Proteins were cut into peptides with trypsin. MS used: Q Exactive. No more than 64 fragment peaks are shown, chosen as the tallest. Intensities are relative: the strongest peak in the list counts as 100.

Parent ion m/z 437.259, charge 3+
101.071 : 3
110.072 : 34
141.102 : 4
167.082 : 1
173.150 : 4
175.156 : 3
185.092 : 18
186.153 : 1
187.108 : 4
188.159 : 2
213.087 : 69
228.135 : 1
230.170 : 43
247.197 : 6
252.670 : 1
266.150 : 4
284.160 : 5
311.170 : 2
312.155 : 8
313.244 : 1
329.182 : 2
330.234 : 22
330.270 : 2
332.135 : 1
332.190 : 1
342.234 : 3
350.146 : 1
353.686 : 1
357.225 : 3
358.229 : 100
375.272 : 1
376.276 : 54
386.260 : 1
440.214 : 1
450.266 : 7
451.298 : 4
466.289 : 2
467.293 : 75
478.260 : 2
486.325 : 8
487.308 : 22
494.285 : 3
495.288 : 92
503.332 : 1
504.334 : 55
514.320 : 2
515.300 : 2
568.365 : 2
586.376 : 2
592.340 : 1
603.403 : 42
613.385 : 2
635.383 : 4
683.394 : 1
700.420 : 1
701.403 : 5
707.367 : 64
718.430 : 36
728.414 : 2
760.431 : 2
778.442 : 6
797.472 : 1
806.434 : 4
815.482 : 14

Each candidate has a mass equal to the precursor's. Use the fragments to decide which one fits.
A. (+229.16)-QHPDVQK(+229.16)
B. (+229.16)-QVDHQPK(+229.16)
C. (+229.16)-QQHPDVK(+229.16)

A, sequence (+229.16)-QHPDVQK(+229.16). How many b and y ions does each candidate match? 11 for A, 2 for B and 2 for C.

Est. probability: 99%
Identified fragments: [(358.229, "b1+"), (495.288, "b2+"), (467.293, "a2+"), (213.087, "internal PD"), (707.367, "b4+"), (504.334, "y2+"), (376.276, "y1+"), (230.170, "tag ion"), (603.403, "y3+"), (718.430, "y4+"), (110.072, "immonium H"), (330.234, "a1+"), (487.308, "y2-NH3+"), (185.092, "internal PD-CO"), (815.482, "y5+"), (312.155, "internal PDV"), (486.325, "y2-H2O+"), (778.442, "a5+"), (701.403, "y4-NH3+"), (806.434, "b5+"), (101.071, "immonium Q"), (586.376, "y3-NH3+"), (478.260, "b2-NH3+"), (700.420, "y4-H2O+"), (592.340, "b3+"), (440.214, "internal PDVQ"), (228.135, "internal VQ"), (252.670, "y2++"), (350.146, "internal HPD"), (797.472, "y5-H2O+")]